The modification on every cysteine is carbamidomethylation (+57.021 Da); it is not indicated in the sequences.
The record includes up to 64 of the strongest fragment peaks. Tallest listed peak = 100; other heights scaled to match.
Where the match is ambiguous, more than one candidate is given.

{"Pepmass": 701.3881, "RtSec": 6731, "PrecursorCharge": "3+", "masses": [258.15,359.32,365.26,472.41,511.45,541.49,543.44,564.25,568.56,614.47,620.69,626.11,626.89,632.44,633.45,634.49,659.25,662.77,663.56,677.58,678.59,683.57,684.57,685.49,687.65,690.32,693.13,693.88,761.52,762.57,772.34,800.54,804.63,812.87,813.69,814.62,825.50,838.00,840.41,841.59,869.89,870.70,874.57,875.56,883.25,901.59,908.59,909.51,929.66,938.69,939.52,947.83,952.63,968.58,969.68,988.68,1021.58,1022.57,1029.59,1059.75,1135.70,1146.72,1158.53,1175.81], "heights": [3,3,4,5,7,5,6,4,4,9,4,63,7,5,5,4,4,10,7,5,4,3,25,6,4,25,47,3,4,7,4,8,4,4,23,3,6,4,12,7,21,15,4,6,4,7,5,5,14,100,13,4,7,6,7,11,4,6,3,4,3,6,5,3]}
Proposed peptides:
* VQHLTAEEIIQYISDAK[Label:13C(6)15N(2)]K[Label:13C(6)15N(2)] [confident]
Monoisotopic mass: 2101.1390 Da; Precursor mass error: +1.6 ppm; Share of listed intensity explained: 25%; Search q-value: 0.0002; Protein: 2,3,4,5-tetrahydropyridine-2,6-dicarboxylate N-acetyltransferase (dapH, A6QGU8); Position in protein: 2-19; Species: Staphylococcus aureus; Stretches of unproven order: V1-Q2, L4-E8, Y12-I13, D15-K18
Peak annotations: 365.26 is b3; 511.45 is b9++; 541.49 is y9++; 564.25 is y5; 626.11 is y16+++; 813.69 is b14++; 840.41 is y7; 841.59 is y7 13C; 869.89 is y15++; 908.59 is b8; 968.58 is y8; 1021.58 is b9

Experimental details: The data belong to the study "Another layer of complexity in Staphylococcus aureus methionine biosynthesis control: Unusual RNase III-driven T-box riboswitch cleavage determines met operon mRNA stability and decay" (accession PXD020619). organism=Staphylococcus aureus subsp. aureus str. Newman. Peptides were produced with trypsin as the protease. Fragmented using CID. Fragments were measured at unit resolution, so match them within 0.5 m/z.